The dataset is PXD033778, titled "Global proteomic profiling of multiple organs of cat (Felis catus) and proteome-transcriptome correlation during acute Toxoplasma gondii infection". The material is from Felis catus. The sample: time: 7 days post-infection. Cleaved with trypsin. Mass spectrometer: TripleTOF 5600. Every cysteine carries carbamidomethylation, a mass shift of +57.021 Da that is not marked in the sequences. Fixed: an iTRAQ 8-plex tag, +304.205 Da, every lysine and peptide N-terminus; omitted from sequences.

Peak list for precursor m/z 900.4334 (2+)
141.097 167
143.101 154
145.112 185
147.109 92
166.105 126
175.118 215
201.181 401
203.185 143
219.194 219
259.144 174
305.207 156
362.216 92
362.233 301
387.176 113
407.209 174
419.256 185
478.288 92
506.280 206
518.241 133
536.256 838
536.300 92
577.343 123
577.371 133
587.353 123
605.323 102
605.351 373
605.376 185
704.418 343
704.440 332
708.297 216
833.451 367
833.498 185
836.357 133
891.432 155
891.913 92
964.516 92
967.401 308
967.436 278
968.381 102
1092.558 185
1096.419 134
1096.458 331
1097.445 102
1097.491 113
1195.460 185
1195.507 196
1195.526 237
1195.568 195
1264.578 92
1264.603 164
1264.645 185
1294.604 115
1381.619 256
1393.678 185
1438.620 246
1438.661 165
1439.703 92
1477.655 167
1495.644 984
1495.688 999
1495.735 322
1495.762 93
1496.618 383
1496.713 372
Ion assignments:
175.12 → y1+ +R
407.21 → y3+ +MT
536.26 → y4+ +E
708.30 → y6+ +GD
836.36 → y7+ +Q
967.40 → y8+ +M
1096.46 → y9+ +E
1195.51 → y10+ +V
1381.62 → y12+ +SV
1438.62 → y13+ +G
362.23 → b1+ +G
419.26 → b2+ +G
506.28 → b3+ +S
605.35 → b4+ +V
704.42 → b5+ +V
833.45 → b6+ +E
964.52 → b7+ +M
1092.56 → b8+ +Q
1264.60 → b10+ +GD
1393.68 → b11+ +E
259.14 → y2-NH3+
518.24 → y4-H2O+
587.35 → b4-H2O+
478.29 → a3+
891.43 → precursor-H2O++
891.91 → precursor-NH3++
ID: GGSVVEMQGDEMTR (99%)
PTMs: only the fixed ones | Calculated mass: 1798.8496 Da | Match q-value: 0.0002 | Precursor neutral mass: 1798.852 Da | Stretches of unproven order: G9-D10, M12-T13